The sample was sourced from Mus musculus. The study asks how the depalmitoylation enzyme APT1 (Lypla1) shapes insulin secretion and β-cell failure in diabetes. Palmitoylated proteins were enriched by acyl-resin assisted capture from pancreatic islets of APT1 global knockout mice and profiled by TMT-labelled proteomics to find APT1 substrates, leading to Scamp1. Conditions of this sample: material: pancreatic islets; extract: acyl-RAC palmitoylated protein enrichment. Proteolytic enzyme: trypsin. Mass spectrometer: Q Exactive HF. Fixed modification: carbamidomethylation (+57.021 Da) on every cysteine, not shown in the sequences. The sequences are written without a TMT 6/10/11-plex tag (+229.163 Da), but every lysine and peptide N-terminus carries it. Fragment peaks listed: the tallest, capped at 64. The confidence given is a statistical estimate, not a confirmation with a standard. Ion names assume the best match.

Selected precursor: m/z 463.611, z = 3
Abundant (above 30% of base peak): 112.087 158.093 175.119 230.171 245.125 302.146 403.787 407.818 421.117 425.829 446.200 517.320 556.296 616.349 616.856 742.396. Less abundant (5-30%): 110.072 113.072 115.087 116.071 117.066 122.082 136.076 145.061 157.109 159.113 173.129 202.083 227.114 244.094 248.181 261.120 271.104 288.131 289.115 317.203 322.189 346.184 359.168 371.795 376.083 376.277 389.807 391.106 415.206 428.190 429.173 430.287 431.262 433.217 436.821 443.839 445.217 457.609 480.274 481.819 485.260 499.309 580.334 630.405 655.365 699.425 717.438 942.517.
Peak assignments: 175.119 y1 +R, 346.184 y4 +GGG, 480.274 y10(2+), 317.203 b1 +S, 430.287 b2 +I, 517.320 b3 +S, 630.405 b4 +I, 717.438 b5 +S, 157.109 y1-H2O, 158.093 y1-NH3, 485.260 y5-NH3, 556.296 y6-NH3, 655.365 y7-NH3, 742.396 y8-NH3, 942.517 y10-NH3, 499.309 b3-H2O, 699.425 b5-H2O, 457.609 prec-H2O(3+), 112.087 imm R-NH3, 230.171 tag ion
Assignment: SISISVARGGGR [confident, 99%]
Modifications: only the fixed ones | Calculated monoisotopic mass: 1387.8099 Da | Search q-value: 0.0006 | Measured neutral mass: 1387.811 Da | Order not fixed by the main ion series: V6-R8